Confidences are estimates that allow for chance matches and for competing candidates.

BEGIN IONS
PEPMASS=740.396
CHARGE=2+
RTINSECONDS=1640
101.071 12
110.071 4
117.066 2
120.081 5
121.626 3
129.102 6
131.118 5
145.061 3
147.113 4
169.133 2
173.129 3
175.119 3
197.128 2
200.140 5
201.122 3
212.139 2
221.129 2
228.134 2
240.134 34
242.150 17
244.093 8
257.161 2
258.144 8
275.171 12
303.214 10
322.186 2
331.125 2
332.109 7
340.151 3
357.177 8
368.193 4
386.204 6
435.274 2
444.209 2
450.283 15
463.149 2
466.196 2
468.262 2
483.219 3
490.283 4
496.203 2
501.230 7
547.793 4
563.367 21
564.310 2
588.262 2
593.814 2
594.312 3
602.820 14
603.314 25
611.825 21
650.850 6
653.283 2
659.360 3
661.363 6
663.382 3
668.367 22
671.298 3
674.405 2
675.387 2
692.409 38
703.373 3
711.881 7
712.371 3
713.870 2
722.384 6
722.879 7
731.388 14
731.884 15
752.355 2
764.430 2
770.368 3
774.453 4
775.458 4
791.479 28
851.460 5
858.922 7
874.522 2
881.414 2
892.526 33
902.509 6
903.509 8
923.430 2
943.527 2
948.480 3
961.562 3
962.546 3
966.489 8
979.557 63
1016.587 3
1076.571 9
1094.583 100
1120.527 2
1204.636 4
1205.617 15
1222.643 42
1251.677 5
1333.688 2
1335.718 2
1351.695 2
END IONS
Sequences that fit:
#1 GSLQDSTVELFRK (very strong)
Modifications: none; Calculated mass: 1478.7729 Da; Explained intensity: 78%; Cleavages seen: 12 of 12; Precursor neutral mass: 1478.777 Da
Explained peaks: y1 at 147.113; y2 at 303.214; y3 at 450.283; y4 at 563.367; y5 at 692.409; y6 at 791.479; y7 at 892.526; y8 at 979.557; y8 2+ at 490.283; y9 at 1094.583; y9 2+ at 547.793; y10 at 1222.643; y10 2+ at 611.825; y11 at 1335.718; y11 2+ at 668.367; y12 2+ at 711.881; b2 at 145.061; b3 at 258.144; b4 at 386.204; b5 at 501.230; b6 at 588.262; y1-H2O at 129.102; y5-NH3 at 675.387; y6-NH3 at 774.453; y7-H2O at 874.522; y9-H2O at 1076.571; y10-H2O at 1204.636; y10-NH3 at 1205.617; y10-H2O 2+ at 602.820; y10-NH3 2+ at 603.314; y11-H2O 2+ at 659.360; y12-NH3 2+ at 703.373; b3-H2O at 240.134; b4-H2O at 368.193; b5-H2O at 483.219; b7-H2O at 671.298; b8-H2O at 770.368; a2 at 117.066; p-H2O 2+ at 731.388; p-NH3 2+ at 731.884; internal-SL-CO at 173.129; internal-SL at 201.122; internal-LQ at 242.150; internal-QD at 244.093; internal-QDS at 331.125; internal-LQD at 357.177; internal-SLQD at 444.209; immonium Q at 101.071; immonium F at 120.081
Probable co-eluting peptide: SEDMIQISGTVAAR/2 at m/z 739.37, with y1 at 175.119; b3 at 332.109; b4 at 463.149; y7 at 661.363; y9 at 902.509

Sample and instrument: The sample originates from Akkermansia muciniphila ATCC BAA-835. Conditions of this sample: strain: MucT (ATCC BAA-835); material: cells; medium: basal medium; treatment: vehicle control; time: 12 h. The digesting enzyme was trypsin. The spectra come from Orbitrap Exploris 480, and fragmentation was by HCD.